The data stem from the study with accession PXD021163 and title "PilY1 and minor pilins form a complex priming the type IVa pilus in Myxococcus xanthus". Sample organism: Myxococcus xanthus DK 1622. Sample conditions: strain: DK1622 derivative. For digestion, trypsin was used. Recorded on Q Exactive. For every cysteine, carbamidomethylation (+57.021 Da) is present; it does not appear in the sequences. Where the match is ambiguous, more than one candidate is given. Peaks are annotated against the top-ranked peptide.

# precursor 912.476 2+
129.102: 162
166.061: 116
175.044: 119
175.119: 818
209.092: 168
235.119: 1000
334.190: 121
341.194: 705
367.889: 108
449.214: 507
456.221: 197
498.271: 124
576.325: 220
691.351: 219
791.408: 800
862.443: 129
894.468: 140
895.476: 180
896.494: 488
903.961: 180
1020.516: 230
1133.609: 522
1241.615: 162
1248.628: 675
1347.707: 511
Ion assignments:
ion	m/z
y1-H2O+	129.10
internal-PH	235.12
internal-PHV	334.19
y3+	341.19
internal-PHVN(deam)	449.21
y4+	456.22
b5+	576.33
b6+	691.35
y15++	791.41
y8+	862.44
p-NH3++	903.96
y10+	1020.52
y11+	1133.61
y12+	1248.63
y13+	1347.71
Match: NKPHVN(deam)IGTIGHVDHGK (very strong, 99%)
Modified residues: deamidation on N6
Elemental formula: C79H126N26O24
Cleavages seen: 8 of 16
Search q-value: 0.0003
Precursor neutral mass: 1822.937 Da
Order not shown by the fragments: N1-K2, P3-H4, G8-T9, I10-V13, H15-K17